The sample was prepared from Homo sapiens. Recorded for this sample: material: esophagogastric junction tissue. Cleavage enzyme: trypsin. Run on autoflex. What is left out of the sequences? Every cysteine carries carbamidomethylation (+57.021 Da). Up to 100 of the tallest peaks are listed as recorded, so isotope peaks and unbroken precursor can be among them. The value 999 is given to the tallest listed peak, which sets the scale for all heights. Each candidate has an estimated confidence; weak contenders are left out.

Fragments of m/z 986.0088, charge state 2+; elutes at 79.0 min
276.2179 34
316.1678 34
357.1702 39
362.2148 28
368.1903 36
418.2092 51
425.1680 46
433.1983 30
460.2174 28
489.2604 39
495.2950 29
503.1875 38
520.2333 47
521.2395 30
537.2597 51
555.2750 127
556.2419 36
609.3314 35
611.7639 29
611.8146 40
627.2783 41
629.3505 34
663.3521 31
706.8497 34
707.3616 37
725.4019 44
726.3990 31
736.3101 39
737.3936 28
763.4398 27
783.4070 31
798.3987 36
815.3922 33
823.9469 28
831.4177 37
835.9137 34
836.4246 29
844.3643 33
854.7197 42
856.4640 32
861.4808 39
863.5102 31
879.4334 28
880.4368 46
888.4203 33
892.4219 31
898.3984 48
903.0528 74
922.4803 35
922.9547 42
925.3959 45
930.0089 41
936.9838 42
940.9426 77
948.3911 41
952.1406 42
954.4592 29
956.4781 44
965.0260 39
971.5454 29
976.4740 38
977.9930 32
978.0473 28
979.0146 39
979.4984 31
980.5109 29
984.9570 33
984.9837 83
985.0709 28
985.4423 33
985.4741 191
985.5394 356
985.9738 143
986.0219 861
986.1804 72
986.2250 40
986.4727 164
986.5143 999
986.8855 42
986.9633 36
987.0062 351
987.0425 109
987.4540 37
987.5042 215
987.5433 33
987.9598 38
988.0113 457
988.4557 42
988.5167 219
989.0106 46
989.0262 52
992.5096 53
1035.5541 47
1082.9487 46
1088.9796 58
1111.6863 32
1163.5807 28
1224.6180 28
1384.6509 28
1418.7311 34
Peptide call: TPLDQPVDIGTSLIQDMK
Confidence in the match: 90%
Lower-ranked matches: none
PTMs: none | Theoretical neutral mass: 1970.0030 Da | Share of listed intensity explained: 4% | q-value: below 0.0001 | Species: Homo sapiens | Observed mass: 1970.003 Da | Stretches of unproven order: T1-Q5, P6-I9, G10-S12, L13-K18
Interpreted peaks: [(537.2597, "b5-H2O+"), (555.2750, "b5+"), (979.4984, "b9+"), (992.5096, "y9+"), (1224.6180, "b12+")]